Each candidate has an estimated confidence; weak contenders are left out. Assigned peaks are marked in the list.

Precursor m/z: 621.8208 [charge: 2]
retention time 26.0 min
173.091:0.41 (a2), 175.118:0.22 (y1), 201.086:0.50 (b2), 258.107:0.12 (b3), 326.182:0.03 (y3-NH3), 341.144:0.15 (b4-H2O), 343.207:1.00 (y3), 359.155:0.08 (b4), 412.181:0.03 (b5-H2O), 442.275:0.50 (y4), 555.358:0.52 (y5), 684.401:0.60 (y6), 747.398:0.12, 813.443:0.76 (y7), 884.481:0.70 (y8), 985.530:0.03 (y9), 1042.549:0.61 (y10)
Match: AEGTAEEIVPAR
Posterior probability: 0.99
Next best: none
Modifications: none | Theoretical neutral mass: 1241.6252 Da | Precursor mass error: +1.5 ppm | Bonds covered: 9 of 11 | Residues whose order the peaks leave open: A1-E2, P10-A11

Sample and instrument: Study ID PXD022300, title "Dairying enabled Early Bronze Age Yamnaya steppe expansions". The sample: organism: Homo sapiens; material: dental calculus (ancient). The peptides come from proteins digested with trypsin. What were the spectra measured on? Q Exactive HF.